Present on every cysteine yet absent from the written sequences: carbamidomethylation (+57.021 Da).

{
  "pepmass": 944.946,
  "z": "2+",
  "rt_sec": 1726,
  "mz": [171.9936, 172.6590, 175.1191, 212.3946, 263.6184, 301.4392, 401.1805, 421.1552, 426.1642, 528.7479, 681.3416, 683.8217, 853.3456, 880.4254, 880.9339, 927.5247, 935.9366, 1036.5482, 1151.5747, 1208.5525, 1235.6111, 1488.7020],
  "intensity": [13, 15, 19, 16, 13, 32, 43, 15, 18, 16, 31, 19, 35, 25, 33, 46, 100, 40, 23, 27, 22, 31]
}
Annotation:
ion	m/z
y1	175.1191
y5	681.3416
y8	1036.5482
y9	1151.5747
y12	1488.7020
y14^2+	880.4254
b3	401.1805
b7	853.3456
b10	1208.5525
prec-18^2+	935.9366
y14^2+ isotope	880.9339
Leading candidate: ERDHAEDLLEYQNTR
Estimated probability: 0.90
Molecular formula: C78H121N25O30 | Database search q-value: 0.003 | Neutral mass: 1887.877 Da | Residues the ladder does not order: R2-D3, H4-E6, L8-E10, Y11-T14

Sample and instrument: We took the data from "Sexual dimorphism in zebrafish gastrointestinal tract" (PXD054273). The specimen is from Danio rerio. Recorded for this sample: material: gastrointestinal tract. For digestion, trypsin was used. Acquisition: HCD on Q Exactive HF.